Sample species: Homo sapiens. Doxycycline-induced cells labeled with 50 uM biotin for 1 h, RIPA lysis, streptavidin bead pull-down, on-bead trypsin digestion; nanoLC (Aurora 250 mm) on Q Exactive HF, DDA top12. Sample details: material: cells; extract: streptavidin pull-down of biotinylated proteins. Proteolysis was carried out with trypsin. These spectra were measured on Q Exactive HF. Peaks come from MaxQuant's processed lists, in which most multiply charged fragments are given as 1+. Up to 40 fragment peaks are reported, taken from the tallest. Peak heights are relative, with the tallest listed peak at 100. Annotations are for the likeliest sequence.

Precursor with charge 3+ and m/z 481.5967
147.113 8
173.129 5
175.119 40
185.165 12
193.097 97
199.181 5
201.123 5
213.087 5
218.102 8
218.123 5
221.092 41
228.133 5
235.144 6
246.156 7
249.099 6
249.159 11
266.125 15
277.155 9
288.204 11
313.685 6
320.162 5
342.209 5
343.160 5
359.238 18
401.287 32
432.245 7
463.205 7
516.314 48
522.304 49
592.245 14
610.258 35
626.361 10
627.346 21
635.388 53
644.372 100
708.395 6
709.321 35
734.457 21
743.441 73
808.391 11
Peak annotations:
- 175.12: y1+ +R
- 246.16: y2+ +A
- 359.24: y3+ +L
- 522.30: y4+ +Y
- 635.39: y5+ +L
- 734.46: y6+ +V
- 266.13: b2+ +HQ
- 610.26: b5+ +NTE
- 709.32: b6+ +V
- 808.39: b7+ +V
- 342.21: y3-NH3+
- 249.10: b2-NH3+
- 463.21: b4-H2O+
- 592.25: b5-H2O+
Shortlist:
* HQNTEVVLYLAR (99%)
Mods: none | Chemical formula: C64H103N19O19 | Calculated mass: 1441.7678 Da | Protein match: RNA polymerase-associated protein CTR9 homolog (CTR9, Q6PD62) | Species: Homo sapiens | Precursor neutral mass: 1441.768 Da | Order not shown by the fragments: H1-Q2, N3-E5